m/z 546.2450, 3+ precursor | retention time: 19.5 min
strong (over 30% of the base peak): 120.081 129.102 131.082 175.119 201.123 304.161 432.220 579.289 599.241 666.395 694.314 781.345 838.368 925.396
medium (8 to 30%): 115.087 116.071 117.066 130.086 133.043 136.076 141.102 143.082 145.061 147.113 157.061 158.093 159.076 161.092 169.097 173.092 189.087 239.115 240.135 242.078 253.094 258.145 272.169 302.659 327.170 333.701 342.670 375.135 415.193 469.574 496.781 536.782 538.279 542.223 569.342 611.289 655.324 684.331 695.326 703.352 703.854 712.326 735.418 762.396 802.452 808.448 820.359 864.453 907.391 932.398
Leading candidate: TSTHDGLSGSDFQER
Certainty: firm, 99%
Modifications: none
Precursor error: +0.4 ppm
Share of listed intensity explained: 58%
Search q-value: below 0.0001
Source protein: Calcium-transporting ATPase (EmuJ_001191500, A0A068XUQ1)
Residues: 58-72
Taxon: Echinococcus multilocularis
Measured neutral mass: 1635.713 Da
Residues the ladder does not order: T1-S2, T3-D5
Annotation: 117.07 -> internal SG-CO, 120.08 -> imm(F), 145.06 -> internal SG, 158.09 -> y1-NH3, 161.09 -> a2, 175.12 -> y1, 189.09 -> b2, 201.12 -> internal LS, 239.12 -> internal TH, 240.14 -> internal GLS-H2O, 253.09 -> internal HD, 258.15 -> internal GLS, 304.16 -> y2, 415.19 -> y3-NH3, 432.22 -> y3, 542.22 -> b5, 579.29 -> y4, 599.24 -> b6, 684.33 -> a7, 694.31 -> y5, 712.33 -> b7, 781.35 -> y6, 820.36 -> y7-H2O, 838.37 -> y7, 907.39 -> y8-H2O, 925.40 -> y8

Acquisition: The material is from Echinococcus multilocularis. The sample: material: metacestode vesicle tissue; method: nanoLC C18, Q Exactive, data-dependent label-free. Proteolysis was carried out with trypsin. Note that fragmentation was by HCD.